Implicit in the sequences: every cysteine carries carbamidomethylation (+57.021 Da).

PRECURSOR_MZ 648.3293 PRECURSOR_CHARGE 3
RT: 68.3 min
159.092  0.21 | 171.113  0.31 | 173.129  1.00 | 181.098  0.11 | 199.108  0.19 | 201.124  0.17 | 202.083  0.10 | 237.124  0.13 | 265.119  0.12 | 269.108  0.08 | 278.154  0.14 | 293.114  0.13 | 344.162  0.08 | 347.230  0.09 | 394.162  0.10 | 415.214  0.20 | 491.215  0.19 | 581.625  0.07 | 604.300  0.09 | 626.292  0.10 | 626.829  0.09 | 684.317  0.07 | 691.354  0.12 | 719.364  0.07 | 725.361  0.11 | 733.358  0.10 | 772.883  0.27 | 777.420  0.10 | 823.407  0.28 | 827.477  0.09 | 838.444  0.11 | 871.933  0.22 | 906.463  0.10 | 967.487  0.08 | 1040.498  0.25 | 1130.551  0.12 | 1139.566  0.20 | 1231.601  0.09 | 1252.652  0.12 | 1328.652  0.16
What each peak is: 278.154 [y2], 415.214 [y3], 684.317 [y6], 1040.498 [y9], 1139.566 [y10], 1252.652 [y11], 626.829 [y11++], 691.354 [y12++], 772.883 [y13++], 823.407 [y14++], 871.933 [y15++], 581.625 [y15+++], 201.124 [b2], 173.129 [a2], 171.113 [int. VA], 181.098 [int. PT-H2O], 199.108 [int. PT], 237.124 [int. TY-CO], 265.119 [int. TY], 269.108 [int. HM], 293.114 [int. YE], 394.162 [int. TYE], 491.215 [int. PTYE], 604.300 [int. PTYEL]
Assignment: TVPTYELVAERGPDHMK (99%)
Modified residues: none | Explained intensity: 73% | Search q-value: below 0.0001 | Source protein: Ribonuclease 3 (rnc, Q8RGX3) | Residues: 175-191 | Taxon: Fusobacterium nucleatum | Observed mass: 1941.966 Da | Order taken from the database: T1-V2, A9-R11, G12-D14, M16-K17

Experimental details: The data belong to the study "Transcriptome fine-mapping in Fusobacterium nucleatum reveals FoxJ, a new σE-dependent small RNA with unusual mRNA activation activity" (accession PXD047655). Sample source (organism): Fusobacterium nucleatum subsp. nucleatum ATCC 23726. Sample conditions: strain: ATCC 23726; material: cells; genome: NZ_CP028109.1. The proteins had been digested by trypsin. Peptides were fragmented with HCD and the spectra were recorded on Orbitrap Fusion.